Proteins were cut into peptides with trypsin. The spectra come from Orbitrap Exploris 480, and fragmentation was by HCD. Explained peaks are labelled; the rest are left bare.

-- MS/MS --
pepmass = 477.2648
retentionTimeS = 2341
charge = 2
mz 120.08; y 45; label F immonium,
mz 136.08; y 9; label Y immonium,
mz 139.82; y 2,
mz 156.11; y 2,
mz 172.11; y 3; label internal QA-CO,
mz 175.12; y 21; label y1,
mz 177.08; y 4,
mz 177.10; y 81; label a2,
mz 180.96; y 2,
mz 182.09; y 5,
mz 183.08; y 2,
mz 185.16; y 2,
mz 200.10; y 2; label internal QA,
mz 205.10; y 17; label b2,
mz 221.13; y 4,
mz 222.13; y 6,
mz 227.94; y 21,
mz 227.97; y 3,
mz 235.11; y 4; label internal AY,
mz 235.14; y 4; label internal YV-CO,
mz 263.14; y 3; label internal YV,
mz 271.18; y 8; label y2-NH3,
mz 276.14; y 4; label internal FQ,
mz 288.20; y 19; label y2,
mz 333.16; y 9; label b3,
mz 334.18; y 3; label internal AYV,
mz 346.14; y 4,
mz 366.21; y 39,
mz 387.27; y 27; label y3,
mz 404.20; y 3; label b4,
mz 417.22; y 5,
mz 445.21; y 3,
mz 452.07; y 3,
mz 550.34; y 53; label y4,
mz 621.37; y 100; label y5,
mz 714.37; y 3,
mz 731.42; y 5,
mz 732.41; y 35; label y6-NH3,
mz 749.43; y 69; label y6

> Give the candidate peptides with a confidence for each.
GFQAYVLR
Posterior probability: 99%

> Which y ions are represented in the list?
y1, y2, y3, y4, y5 and y6.

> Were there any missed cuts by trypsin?
Zero missed sites.

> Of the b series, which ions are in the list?
b2, b3 and b4.